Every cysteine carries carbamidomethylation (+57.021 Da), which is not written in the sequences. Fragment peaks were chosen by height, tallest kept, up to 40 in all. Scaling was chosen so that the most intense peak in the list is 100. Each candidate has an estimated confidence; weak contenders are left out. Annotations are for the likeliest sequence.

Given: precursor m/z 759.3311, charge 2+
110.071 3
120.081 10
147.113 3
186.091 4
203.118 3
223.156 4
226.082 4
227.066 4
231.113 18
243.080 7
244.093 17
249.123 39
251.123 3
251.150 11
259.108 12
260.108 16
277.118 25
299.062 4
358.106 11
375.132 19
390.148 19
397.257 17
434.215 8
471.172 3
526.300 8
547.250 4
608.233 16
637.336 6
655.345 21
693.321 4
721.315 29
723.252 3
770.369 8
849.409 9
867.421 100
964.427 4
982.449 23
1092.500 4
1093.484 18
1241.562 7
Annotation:
ion	m/z
imm H	110.071
imm F	120.081
y1	147.113
HL-CO internal	223.156
QD internal	244.093
a2	249.123
HL internal	251.150
b2-H2O	259.108
MQ internal	260.108
b2	277.118
MQD internal	375.132
b3-H2O	390.148
y3	397.257
y7++	434.215
PDEE internal	471.172
y4	526.300
y9-NH3++	547.250
PDEEH internal	608.233
y5-H2O	637.336
y5	655.345
PDEEHL internal	721.315
y6	770.369
y7-H2O	849.409
y7	867.421
y8	982.449
y9-H2O	1092.500
y9-NH3	1093.484
y10	1241.562
Best match: EFMQDPDEEHLK
Estimated confidence: near certain, 99%
Molecular formula: C65H96N16O24S | Theoretical neutral mass: 1516.6504 Da | Precursor mass error: -1.8 ppm | Backbone bonds with an ion: 8 of 11 | Taxon: Homo sapiens | Precursor neutral mass: 1516.648 Da | Order not shown by the fragments: E1-F2, M3-Q4, H10-L11

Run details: In terms of species, the sample is from Homo sapiens. Precursor fragmentation: HCD.